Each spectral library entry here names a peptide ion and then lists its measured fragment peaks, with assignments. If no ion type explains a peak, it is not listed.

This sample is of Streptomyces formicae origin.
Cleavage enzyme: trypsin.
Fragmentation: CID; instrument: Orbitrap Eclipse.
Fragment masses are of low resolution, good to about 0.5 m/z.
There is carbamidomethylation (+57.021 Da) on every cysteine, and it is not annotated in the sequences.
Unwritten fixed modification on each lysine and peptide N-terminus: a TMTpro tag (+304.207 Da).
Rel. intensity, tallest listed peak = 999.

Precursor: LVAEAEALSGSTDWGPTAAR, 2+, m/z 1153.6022
390.37 63 a1
418.35 277 b1 or y4
517.41 257 b2
572.29 141 y6
588.44 175 b3
589.47 64 b3 M+1
717.49 317 b4
718.46 121 b4 M+1
758.45 999 y7
788.51 164 b5
789.59 88 b5 M+1
873.43 74 y8
917.57 389 b6
918.58 219 b6 M+1
974.46 74 y9
988.60 440 b7
989.55 313 b7 M+1
1061.59 74 y10
1101.66 508 b8
1102.68 362 b8 M+1
1118.55 295 y11
1170.69 56 b9-H2O
1188.71 179 b9
1205.58 426 y12
1228.74 58 b10-NH3
1318.69 212 y13
1389.68 256 y14
1416.81 74 b12-NH3
1518.76 108 y15
1531.81 61 b13-NH3
1548.87 504 b13
1589.78 155 y16
1718.79 78 y17
1734.81 59 b14
1789.86 150 y18
1888.93 97 y19
Conf.: almost certain

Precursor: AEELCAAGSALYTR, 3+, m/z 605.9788
276.16 99 y2
439.23 531 y3
477.28 108 a2
525.29 999 b7²⁺
552.34 400 y4
553.21 79 y4 M+1
553.76 509 b8²⁺
588.27 473 b9-H2O²⁺
591.79 80 y11²⁺
597.32 555 b9²⁺
623.78 764 b10-H2O²⁺
632.79 233 b10²⁺
634.36 157 b3
689.39 746 b11²⁺
710.41 179 y6
747.46 176 b4
767.47 644 y7
768.38 222 y7 M+1
770.88 236 b12²⁺
821.36 156 b13²⁺
838.51 251 y8
907.46 102 b5
909.52 100 y9
978.48 71 b6
Conf.: almost certain

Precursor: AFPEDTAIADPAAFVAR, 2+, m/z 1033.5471
376.29 74 b1
495.28 22 a2
523.33 144 b2
731.47 999 y7
749.34 29 b4
864.47 199 b5
865.35 18 b5 M+1
917.47 55 y9
965.45 41 b6
1036.56 21 b7
1101.68 25 y11
1149.72 85 b8
1202.70 216 y12
1203.72 33 y12 M+1
1220.64 51 b9
1335.71 819 b10
1336.80 93 b10 M+1
1543.81 345 y15
1544.83 71 y15 M+1
1574.84 12 b13
1690.90 119 y16
1691.88 20 y16 M+1
1891.98 20 b16
Conf.: almost certain

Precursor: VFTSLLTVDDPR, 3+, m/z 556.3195
272.22 702 y2
351.65 30 y6²⁺
387.25 69 y3
408.27 64 y7²⁺
426.78 260 b5²⁺
483.25 713 b6²⁺
502.25 485 y4
503.23 96 y4 M+1
524.97 298 b7-H2O²⁺
533.88 587 b7²⁺
574.49 999 b8-H2O²⁺
583.44 190 b8²⁺
601.36 346 y5
602.32 72 y5 M+1
640.87 32 b9²⁺
689.40 861 b10-H2O²⁺
698.40 52 b10²⁺
702.38 518 y6
703.35 139 y6 M+1
721.44 57 b4-H2O
739.43 76 b4
815.45 129 y7
816.47 32 y7 M+1
852.52 205 b5
853.48 51 b5 M+1
965.61 62 b6
Conf.: highly likely